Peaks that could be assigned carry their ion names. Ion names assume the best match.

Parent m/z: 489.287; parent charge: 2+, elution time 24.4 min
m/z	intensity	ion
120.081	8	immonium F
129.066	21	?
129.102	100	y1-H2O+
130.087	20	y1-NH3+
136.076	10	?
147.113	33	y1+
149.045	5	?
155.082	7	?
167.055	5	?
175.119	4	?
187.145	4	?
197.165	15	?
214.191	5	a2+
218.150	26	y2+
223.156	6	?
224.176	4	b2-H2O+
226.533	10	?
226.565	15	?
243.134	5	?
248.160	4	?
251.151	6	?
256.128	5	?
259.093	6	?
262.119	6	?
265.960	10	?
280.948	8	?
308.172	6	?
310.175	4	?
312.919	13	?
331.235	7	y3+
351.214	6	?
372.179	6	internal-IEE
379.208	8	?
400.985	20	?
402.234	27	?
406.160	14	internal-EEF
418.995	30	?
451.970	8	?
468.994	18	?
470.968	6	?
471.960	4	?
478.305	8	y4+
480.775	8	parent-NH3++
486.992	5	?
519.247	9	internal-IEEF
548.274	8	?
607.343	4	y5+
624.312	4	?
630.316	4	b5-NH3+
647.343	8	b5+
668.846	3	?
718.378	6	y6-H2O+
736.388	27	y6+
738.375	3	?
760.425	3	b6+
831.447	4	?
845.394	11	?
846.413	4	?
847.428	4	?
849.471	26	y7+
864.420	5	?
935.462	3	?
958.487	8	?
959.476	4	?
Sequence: KIEEFIAK - confident, 99%
PTMs: none
Formula: C46H76N10O13
Share of listed intensity explained: 47%
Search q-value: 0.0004
Measured neutral mass: 976.559 Da
Order not shown by the fragments: none

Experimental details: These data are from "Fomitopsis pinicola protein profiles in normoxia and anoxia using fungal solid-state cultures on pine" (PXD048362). Species of origin: Fomitopsis pinicola. Protease used: trypsin. MS instrument: Orbitrap Exploris 480.